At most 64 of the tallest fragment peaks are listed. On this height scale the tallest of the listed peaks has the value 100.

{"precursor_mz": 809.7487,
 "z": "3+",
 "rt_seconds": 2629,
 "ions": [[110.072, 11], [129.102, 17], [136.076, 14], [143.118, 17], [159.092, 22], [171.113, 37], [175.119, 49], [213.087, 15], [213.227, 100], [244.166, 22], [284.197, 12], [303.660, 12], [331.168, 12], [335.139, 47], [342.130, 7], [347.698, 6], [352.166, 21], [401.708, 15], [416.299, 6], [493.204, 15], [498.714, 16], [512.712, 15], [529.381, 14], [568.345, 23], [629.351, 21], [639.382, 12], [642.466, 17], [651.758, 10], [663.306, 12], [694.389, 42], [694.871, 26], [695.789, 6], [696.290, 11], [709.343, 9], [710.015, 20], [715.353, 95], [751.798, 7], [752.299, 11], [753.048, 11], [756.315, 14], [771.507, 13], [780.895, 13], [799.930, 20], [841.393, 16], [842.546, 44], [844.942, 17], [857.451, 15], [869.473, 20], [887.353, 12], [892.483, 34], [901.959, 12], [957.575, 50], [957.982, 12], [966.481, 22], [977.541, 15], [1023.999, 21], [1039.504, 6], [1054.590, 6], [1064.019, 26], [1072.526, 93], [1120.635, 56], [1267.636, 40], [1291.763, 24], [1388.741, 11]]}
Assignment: LGLPDENKGDMHYDAEIILKR
Confidence in the match: very strong, 99%
Mods: none; Elemental formula: C106H171N29O34S; Calculated mass: 2426.2264 Da; Precursor error: -0.9 ppm; Intensity explained: 51%; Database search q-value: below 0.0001; Order not fixed by the main ion series: L1-G2, G9-D10, L19-K20
Interpreted peaks: imm. H at 110.072, imm. Y at 136.076, a2+ at 143.118, b2+ at 171.113, y1+ at 175.119, internal PD at 213.087, b3+ at 284.197, internal PDE at 342.130, y3+ at 416.299, y4+ at 529.381, y10++ at 629.351, y5+ at 642.466, y11++ at 694.871, y18+++ at 715.353, y19+++ at 753.048, y6+ at 771.507, y13++ at 780.895, y7+ at 842.546, y14++ at 844.942, y15++ at 901.959, y8+ at 957.575, y16++ at 966.481, y17++ at 1023.999, b10+ at 1039.504, y18-NH3++ at 1064.019, y18++ at 1072.526, y9+ at 1120.635, y11+ at 1388.741

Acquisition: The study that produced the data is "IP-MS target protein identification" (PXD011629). Recorded for this sample: material: SDS-PAGE gel band of immunoprecipitate; treatment: immunoprecipitation with monoclonal antibody; extract: antibody pull-down, in-gel digest. Enzyme used for proteolysis: trypsin. Ion dissociation was performed by HCD.